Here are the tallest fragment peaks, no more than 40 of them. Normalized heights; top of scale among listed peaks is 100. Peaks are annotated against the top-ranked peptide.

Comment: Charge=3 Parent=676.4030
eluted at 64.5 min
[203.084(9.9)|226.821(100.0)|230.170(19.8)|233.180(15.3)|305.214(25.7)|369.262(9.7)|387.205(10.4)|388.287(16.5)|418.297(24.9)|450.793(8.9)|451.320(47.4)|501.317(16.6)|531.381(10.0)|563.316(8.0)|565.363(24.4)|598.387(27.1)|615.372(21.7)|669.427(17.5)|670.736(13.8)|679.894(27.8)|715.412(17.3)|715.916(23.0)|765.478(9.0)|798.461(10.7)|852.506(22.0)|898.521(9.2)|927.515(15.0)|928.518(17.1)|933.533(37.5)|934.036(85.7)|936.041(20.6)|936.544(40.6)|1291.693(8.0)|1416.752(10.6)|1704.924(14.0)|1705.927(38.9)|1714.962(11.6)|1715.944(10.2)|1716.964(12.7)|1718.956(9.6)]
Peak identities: 451.32: y1, 598.39: y2, 669.43: y3, 798.46: y4, 927.52: y5, 369.26: b1^2, 450.79: b2^2, 501.32: b3^2, 615.37: b5^2, 679.89: b6^2, 715.41: b7^2, 305.21: cleaved tag, 715.92: b7^2+i, 928.52: y5+i
Shortlist:
* (+304.21)-K(+304.21)YTVEEAFK(+304.21) (prob. 0.99)
PTMs: a TMTpro tag on the N-terminus, a TMTpro tag on K1 and a TMTpro tag on K9; Molecular formula: C76[13C]21H154N14[15N]6O25; From protein: Large ribosomal subunit protein uL1 (rplA, Q6MJ04); Protein positions: 18-26; Species: Bdellovibrio bacteriovorus

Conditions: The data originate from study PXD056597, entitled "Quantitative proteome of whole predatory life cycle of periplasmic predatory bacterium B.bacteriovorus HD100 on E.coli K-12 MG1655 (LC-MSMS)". Source species: Bdellovibrio bacteriovorus HD100. Digestion enzyme: trypsin. The instrument in this experiment was Orbitrap Fusion Lumos.